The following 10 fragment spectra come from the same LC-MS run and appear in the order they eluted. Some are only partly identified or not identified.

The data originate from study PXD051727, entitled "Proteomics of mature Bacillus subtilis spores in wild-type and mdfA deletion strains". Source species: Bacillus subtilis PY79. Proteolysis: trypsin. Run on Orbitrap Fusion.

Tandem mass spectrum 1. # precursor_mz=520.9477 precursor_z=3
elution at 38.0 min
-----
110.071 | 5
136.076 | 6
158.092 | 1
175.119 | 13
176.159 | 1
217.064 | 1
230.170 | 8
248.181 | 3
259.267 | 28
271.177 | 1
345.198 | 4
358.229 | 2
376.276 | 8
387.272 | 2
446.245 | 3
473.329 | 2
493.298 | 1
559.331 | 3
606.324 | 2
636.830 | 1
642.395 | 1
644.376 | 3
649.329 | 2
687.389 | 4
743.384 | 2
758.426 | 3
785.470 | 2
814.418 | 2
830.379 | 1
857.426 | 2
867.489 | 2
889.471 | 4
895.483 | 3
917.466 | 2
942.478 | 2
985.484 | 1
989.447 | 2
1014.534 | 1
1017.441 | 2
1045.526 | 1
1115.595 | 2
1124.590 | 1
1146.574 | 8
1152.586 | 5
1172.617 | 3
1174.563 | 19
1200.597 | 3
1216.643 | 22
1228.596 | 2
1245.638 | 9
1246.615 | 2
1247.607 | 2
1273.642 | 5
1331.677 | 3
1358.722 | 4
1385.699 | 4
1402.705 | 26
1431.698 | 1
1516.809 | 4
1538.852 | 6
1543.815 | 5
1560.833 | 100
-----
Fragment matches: no assignments
What it could be: no reliable match

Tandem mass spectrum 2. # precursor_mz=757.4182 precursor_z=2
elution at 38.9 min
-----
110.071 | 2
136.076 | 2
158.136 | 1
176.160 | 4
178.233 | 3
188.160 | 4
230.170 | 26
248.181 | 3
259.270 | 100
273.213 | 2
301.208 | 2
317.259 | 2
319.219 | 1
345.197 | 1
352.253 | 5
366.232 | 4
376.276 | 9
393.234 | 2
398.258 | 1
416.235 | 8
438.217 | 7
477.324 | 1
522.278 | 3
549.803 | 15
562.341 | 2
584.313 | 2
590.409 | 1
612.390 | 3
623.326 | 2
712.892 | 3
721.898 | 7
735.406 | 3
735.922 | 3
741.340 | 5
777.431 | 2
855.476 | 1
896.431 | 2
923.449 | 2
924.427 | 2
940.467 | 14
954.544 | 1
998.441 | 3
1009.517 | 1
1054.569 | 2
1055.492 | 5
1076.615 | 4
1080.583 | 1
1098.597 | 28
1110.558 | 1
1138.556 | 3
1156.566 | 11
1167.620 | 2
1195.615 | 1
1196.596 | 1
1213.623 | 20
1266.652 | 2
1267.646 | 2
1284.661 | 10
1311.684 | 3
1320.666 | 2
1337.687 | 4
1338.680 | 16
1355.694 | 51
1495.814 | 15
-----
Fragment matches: 376.28 (y1 +K[TMT6plex]), 562.34 (y3 +GE), 777.43 (y5 +SQ), 393.23 (b1 +[TMT6plex]-Y), 522.28 (b2 +E), 623.33 (b3 +T), 136.08 (Imm-Y), 230.17 (intact tag)
What it could be:
1) [TMT6plex]-YETLSQGEK[TMT6plex] as its M+1 isotope (65%)

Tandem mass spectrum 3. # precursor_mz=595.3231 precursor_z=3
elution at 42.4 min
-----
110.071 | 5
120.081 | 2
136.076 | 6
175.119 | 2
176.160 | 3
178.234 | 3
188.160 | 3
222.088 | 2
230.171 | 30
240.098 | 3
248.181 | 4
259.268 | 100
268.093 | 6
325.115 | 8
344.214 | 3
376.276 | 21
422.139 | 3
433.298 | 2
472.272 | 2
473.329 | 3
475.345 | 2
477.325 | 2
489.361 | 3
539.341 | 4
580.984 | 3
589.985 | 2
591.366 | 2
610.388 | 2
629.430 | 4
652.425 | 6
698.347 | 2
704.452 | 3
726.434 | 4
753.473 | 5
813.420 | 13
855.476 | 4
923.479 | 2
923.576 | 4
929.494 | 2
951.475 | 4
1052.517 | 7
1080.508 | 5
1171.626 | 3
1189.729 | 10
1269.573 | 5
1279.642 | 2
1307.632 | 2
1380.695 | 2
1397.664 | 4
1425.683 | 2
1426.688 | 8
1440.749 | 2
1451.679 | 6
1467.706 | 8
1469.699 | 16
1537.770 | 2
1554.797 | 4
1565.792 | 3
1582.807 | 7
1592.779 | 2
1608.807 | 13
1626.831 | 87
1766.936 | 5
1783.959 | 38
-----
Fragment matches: 376.28 (y1 +K[TMT6plex]), 477.33 (y2 +T), 591.37 (y3 +N), 704.45 (y4 +I), 1440.75 (y10), 344.21 (b1 +[TMT6plex]-N), 472.27 (b2 +Q), 951.48 (b6), 1080.51 (b7 +E), 1307.63 (b9 +IN), 923.48 (a6), 1052.52 (a7), 1279.64 (a9), 1783.96 (p), 230.17 (intact tag)
What it could be:
1) [TMT6plex]-NQNTIEEINTK[TMT6plex] plus a sodium ion in place of a proton (+21.982 Da), site not determined (40%)

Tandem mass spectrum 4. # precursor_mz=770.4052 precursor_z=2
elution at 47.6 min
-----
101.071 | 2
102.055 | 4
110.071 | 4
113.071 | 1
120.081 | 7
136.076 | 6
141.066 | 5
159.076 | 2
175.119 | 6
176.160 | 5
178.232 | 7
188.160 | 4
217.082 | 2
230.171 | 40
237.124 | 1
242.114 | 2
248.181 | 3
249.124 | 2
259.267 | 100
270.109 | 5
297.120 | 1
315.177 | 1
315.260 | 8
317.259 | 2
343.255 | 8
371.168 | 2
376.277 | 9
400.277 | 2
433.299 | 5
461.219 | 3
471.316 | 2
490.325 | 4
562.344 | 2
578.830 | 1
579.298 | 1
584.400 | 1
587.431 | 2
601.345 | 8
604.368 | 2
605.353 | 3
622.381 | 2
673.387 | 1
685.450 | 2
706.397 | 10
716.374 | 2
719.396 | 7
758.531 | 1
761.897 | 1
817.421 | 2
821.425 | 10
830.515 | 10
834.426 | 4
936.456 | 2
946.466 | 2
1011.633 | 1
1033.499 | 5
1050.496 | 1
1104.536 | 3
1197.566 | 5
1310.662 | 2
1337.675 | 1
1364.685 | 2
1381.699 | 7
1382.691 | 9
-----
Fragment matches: 376.28 (y1 +K[TMT6plex]), 433.30 (y2 +G), 562.34 (y3 +E), 706.40 (y5 +GS), 821.43 (y6 +D), 936.46 (y7 +N[Deamidated]), 1050.50 (y8 +N), 1197.57 (y9 +F), 343.26 (b1 +[TMT6plex]-I), 490.33 (b2 +F), 604.37 (b3 +N), 719.40 (b4 +N[Deamidated]), 834.43 (b5 +D), 315.26 (a1), 761.90 (p-NH3++), 102.06 (Imm-E), 120.08 (Imm-F), 230.17 (intact tag)
What it could be:
1) [TMT6plex]-IFNN[Deamidated]DGSEGK[TMT6plex] (95%)

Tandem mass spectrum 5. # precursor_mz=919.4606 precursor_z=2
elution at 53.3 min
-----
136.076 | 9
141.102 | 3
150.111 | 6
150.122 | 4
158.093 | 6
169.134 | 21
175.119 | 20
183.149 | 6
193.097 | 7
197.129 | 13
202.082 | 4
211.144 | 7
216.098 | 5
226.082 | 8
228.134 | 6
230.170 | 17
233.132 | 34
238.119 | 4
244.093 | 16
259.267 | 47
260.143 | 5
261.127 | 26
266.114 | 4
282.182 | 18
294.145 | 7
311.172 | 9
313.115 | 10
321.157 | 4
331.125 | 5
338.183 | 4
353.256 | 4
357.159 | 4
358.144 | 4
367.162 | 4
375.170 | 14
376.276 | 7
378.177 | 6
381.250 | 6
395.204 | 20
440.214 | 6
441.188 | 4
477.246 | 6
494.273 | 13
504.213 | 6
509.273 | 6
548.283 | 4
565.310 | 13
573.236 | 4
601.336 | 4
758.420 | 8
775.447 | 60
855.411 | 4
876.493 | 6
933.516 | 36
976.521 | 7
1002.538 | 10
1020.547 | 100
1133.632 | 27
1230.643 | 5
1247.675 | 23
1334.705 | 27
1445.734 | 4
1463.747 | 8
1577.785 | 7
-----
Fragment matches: 175.12 (y1 +R), 338.18 (y2 +Y), 395.20 (y3 +G), 494.27 (y4 +V), 565.31 (y5 +A), 775.45 (y7 +PL), 876.49 (y8 +T), 933.52 (y9 +G), 1020.55 (y10 +S), 1133.63 (y11 +I), 1247.68 (y12 +N), 1334.71 (y13 +S), 1463.75 (y14 +E), 1577.79 (y15 +N), 261.13 (b2 +M[Oxidation]L), 375.17 (b3 +N), 504.21 (b4 +E), 158.09 (y1-NH3), 321.16 (y2-NH3), 378.18 (y3-NH3), 477.25 (y4-NH3), 548.28 (y5-NH3), 758.42 (y7-NH3), 1002.54 (y10-H2O), 1230.64 (y12-NH3), 1445.73 (y14-H2O), 197.13 (b2-CH4SO), 311.17 (b3-CH4SO), 357.16 (b3-H2O), 358.14 (b3-NH3), 440.21 (b4-CH4SO), 573.24 (b5-H2O), 233.13 (a2), 183.15 (internal PL-CO), 202.08 (internal SN), 211.14 (internal PL), 216.10 (internal NE-CO), 226.08 (internal NE-H2O), 228.13 (internal LN), 244.09 (internal NE), 282.18 (internal PLA), 313.12 (internal NES-H2O), 331.13 (internal NES), 381.25 (internal PLAV), 601.34 (internal PLAVGY), 136.08 (Imm-Y)
What it could be:
1) M[Oxidation]LNESNISGTPLAVGYR (99%)

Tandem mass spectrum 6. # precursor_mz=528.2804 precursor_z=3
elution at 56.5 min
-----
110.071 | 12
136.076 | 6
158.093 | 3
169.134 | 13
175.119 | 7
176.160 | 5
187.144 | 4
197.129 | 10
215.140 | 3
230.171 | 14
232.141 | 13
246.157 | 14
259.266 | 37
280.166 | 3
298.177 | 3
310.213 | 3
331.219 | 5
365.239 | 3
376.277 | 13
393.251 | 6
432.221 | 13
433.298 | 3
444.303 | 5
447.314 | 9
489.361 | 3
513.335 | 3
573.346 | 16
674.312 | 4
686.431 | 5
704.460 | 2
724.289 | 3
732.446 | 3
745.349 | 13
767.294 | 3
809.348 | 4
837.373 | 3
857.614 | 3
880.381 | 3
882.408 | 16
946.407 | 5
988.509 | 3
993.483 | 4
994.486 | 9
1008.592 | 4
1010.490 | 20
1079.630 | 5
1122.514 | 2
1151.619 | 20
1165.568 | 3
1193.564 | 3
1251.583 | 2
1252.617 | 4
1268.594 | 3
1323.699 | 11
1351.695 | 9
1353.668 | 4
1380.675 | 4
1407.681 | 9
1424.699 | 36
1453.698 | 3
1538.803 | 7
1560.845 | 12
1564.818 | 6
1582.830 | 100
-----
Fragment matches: 175.12 (y1 +R), 232.14 (y2 +G), 432.22 (y4 +AE), 1010.49 (y9), 1252.62 (y11 +IE), 331.22 (b1 +[TMT6plex]-T), 444.30 (b2 +I), 573.35 (b3 +E), 686.43 (b4 +I), 1151.62 (b8), 1351.70 (b10 +AE), 158.09 (y1-NH3), 767.29 (y7-NH3), 880.38 (y8-NH3), 1122.51 (y10-NH3), 1323.70 (a10), 1582.83 (p), 230.17 (intact tag)
What it could be:
1) [TMT6plex]-TIEILNTDAEGR, carrying a sodium ion in place of a proton (+21.982 Da) at an undetermined site (90%)

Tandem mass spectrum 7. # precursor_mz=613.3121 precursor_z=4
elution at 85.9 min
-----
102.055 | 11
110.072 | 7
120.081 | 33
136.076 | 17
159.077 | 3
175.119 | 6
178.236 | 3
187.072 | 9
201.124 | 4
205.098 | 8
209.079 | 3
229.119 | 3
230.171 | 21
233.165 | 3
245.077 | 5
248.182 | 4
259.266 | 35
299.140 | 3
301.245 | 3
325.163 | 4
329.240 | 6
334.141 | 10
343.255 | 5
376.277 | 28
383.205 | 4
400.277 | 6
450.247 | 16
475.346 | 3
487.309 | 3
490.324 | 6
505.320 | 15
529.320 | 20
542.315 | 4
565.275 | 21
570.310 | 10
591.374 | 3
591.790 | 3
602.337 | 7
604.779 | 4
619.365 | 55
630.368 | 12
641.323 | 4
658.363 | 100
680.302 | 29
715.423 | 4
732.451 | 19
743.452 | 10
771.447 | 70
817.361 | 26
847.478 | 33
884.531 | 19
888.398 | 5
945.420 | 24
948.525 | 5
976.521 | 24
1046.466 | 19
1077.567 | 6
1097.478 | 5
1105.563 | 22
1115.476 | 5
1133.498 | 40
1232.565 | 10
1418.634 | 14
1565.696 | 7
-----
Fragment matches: 175.12 (y1 +R), 450.25 (y3 +FQ), 565.28 (y4 +D), 680.30 (y5 +N[Deamidated]), 817.36 (y6 +H), 888.40 (y7 +A), 945.42 (y8 +G), 1046.47 (y9 +T), 1133.50 (y10 +S), 1232.57 (y11 +V), 1418.63 (y13 +GE), 1565.70 (y14 +F), 329.24 (b1 +[TMT6plex]-V), 400.28 (b2 +A), 529.32 (b3 +E), 658.36 (b4 +E), 771.45 (b5 +I), 884.53 (b6 +I), 301.25 (a1), 630.37 (a4), 743.45 (a5), 159.08 (internal TG), 187.07 (internal GE), 201.12 (internal EV-CO), 205.10 (internal FG), 229.12 (internal EV), 334.14 (internal FGE), 102.06 (Imm-E), 110.07 (Imm-H), 120.08 (Imm-F), 230.17 (intact tag)
What it could be:
1) [TMT6plex]-VAEEIIFGEVSTGAHN[Deamidated]DFQR as its M+1 isotope (90%)

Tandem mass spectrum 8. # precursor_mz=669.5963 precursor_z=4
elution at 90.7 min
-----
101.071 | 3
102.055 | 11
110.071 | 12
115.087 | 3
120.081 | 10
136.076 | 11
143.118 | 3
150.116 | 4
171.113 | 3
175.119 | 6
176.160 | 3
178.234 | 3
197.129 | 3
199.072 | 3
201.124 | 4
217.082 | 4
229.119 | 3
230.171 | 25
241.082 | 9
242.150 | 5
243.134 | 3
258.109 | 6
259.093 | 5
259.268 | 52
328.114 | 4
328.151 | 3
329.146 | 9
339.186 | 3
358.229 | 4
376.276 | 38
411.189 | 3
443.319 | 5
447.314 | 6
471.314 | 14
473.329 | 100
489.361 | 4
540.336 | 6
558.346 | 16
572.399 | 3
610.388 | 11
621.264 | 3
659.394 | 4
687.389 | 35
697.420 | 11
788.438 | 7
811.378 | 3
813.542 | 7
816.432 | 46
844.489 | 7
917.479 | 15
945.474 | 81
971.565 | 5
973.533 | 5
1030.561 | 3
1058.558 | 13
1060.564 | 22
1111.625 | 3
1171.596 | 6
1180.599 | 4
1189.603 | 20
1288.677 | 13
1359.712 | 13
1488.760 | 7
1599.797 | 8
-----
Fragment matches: 376.28 (y1 +K[TMT6plex]), 473.33 (y2 +P), 610.39 (y3 +H), 697.42 (y4 +S), 844.49 (y5 +F), 973.53 (y6 +E), 1060.56 (y7 +S), 1189.60 (y8 +E), 1288.68 (y9 +V), 1359.71 (y10 +A), 1488.76 (y11 +E), 358.23 (b2 +[TMT6plex]-AG), 471.31 (b3 +L), 558.35 (b4 +S), 687.39 (b5 +E), 816.43 (b6 +E), 945.47 (b7 +E), 1058.56 (b8 +L), 1171.60 (y8-H2O), 1599.80 (y12-NH3), 540.34 (b4-H2O), 443.32 (a3), 659.39 (a5), 788.44 (a6), 917.48 (a7), 1030.56 (a8), 143.12 (internal GL-CO), 171.11 (internal GL), 199.07 (internal SE-H2O), 201.12 (internal LS), 217.08 (internal SE), 229.12 (internal VE), 241.08 (internal EE-H2O), 242.15 (internal LQ), 243.13 (internal EL), 258.11 (internal QE), 259.09 (internal EE), 329.15 (internal QEA), 101.07 (Imm-Q), 102.06 (Imm-E), 110.07 (Imm-H), 120.08 (Imm-F), 230.17 (intact tag)
What it could be:
1) [TMT6plex]-AGLSEEELQEAVESEFSHPK[TMT6plex] as its M+1 isotope (99%)

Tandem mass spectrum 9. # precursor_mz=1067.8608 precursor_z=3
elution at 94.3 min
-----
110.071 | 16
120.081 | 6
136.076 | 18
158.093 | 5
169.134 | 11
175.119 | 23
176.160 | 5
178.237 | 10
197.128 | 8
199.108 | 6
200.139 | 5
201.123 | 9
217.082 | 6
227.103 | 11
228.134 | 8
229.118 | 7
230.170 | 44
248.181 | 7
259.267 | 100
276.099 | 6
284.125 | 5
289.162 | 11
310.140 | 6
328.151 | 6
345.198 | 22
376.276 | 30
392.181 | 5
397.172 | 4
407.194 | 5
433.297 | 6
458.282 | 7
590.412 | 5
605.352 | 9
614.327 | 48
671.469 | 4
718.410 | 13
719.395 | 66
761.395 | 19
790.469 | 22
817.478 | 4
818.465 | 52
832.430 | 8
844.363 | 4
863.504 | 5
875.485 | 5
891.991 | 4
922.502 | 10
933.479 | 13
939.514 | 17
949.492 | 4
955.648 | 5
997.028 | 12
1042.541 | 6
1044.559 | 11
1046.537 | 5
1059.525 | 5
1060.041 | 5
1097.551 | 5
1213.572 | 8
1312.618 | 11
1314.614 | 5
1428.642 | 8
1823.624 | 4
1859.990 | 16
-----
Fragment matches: 175.12 (y1 +R), 289.16 (y2 +N), 614.33 (y5 +PVE), 761.40 (y6 +F), 832.43 (y7 +A), 933.48 (y8 +T), 1312.62 (y11 +SEY), 345.20 (b1 +[TMT6plex]-N[Deamidated]), 458.28 (b2 +L), 605.35 (b3 +F), 719.40 (b4 +N), 818.47 (b5 +V), 1044.56 (b7 +PE), 158.09 (y1-NH3), 790.47 (a5), 310.14 (internal PET-H2O), 328.15 (internal PET), 120.08 (Imm-F), 136.08 (Imm-Y), 230.17 (intact tag)
What it could be:
1) [TMT6plex]-N[Deamidated]LFNVPETSSNLDINSEYTAFPVENR as its M+1 isotope (85%)

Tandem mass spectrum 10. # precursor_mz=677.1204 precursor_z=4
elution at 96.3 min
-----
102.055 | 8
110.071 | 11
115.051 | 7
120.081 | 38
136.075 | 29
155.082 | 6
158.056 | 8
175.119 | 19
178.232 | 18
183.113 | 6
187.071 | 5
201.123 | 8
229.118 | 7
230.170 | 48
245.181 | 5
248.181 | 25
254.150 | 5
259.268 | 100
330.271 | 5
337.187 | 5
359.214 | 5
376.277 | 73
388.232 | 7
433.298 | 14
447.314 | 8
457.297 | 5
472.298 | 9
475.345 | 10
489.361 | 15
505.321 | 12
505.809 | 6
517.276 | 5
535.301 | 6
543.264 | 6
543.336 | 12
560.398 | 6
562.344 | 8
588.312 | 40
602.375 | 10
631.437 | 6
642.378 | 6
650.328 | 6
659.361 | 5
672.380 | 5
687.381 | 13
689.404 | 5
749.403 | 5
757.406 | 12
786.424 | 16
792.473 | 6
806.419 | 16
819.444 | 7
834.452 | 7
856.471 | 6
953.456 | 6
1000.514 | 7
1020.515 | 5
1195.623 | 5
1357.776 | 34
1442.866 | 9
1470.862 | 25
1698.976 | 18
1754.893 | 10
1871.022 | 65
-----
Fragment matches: 175.12 (y1 +R), 388.23 (y3 +VN), 517.28 (y4 +E), 588.31 (y5 +A), 687.38 (y6 +V), 834.45 (y7 +F), 359.21 (b1 +[TMT6plex]-E), 472.30 (b2 +L), 543.34 (b3 +A), 672.38 (b4 +E), 786.42 (b5 +N), 1000.51 (b7 +VD), 1357.78 (b8 +K[TMT6plex]), 1470.86 (b9 +L), 792.47 (b10++ +I), 1698.98 (b11 +D), 1871.02 (b13 +GD), 1442.87 (a9), 102.06 (Imm-E), 120.08 (Imm-F), 230.17 (intact tag)
What it could be:
1) [TMT6plex]-ELAENVDK[TMT6plex]LIDGDFVAEVNR as its M+1 isotope (99%)